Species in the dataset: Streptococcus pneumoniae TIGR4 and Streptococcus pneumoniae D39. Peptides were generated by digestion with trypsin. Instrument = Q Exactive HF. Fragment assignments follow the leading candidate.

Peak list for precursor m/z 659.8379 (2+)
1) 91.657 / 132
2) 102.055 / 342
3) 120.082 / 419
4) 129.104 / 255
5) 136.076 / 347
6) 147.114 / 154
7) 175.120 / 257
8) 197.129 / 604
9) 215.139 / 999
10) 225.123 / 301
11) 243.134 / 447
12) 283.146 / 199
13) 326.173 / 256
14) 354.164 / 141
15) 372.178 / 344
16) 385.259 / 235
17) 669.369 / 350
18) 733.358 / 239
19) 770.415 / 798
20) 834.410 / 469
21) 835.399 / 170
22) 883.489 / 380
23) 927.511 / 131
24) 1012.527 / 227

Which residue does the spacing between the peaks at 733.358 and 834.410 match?
The difference is 101.052, which corresponds to threonine (T), residue mass 101.048.

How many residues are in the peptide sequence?
Number of residues: 11.

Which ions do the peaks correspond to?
{"a(1)": 102.055, "y(1)": 175.120, "a(2)": 215.139, "b(2)-H2O": 225.123, "b(2)": 243.134, "b(3)-H2O": 354.164, "b(3)": 372.178, "y(3)": 385.259, "y(6)-CH4SO": 669.369, "y(6)": 733.358, "y(7)-CH4SO": 770.415, "y(7)": 834.410}

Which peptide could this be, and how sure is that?
#1 ELEITSNM[Oxidation]PIR | confident, 99%

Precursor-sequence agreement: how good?
That is an error of +1.1 ppm, since the calculated m/z is 659.8372.

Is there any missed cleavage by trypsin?
There are none.